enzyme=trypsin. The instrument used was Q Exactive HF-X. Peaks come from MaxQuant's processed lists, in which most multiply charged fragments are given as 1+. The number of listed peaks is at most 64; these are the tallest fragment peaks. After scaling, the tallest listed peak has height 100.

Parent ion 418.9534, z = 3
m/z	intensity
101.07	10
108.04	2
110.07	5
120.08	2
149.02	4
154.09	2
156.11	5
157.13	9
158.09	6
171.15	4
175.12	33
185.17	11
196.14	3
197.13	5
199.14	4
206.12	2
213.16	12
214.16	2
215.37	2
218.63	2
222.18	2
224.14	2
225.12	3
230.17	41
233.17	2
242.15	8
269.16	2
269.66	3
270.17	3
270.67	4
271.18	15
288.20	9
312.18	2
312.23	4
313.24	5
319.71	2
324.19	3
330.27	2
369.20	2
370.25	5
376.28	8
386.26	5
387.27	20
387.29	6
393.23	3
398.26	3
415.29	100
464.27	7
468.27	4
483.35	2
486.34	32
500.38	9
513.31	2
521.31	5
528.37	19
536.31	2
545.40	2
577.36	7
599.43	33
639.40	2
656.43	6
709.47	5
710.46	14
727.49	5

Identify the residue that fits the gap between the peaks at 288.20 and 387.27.
Between the peaks lies a gap of 99.07, matching valine (V), for which the residue mass is 99.07.

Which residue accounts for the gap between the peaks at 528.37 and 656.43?
They sit 128.06 apart, and that matches glutamine (Q) (residue mass 128.06).

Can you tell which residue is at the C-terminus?
R = arginine.

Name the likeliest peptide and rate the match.
GK[+229.1629]LQLVVLR
Confidence: 0.99
Runners-up: none close

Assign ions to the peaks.
175.12  y1
288.20  y2
387.27  y3
486.34  y4
599.43  y5
727.49  y6
415.29  b2
528.37  b3
656.43  b4
158.09  y1-NH3
271.18  y2-NH3
370.25  y3-NH3
710.46  y6-NH3
398.26  b2-NH3
199.14  b2-H2O++
639.40  b4-NH3
319.71  b4-H2O++
387.29  a2
500.38  a3
185.17  internal-LV-CO
213.16  internal-LV
214.16  internal-LQ-CO
242.15  internal-LQ
312.23  internal-LVV
101.07  Q immonium
230.17  intact tag

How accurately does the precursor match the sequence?
The theoretical m/z is 418.9535, which gives an error of -0.2 ppm.

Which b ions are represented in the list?
b2, b3 and b4.

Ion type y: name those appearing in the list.
y1, y2, y3, y4, y5 and y6.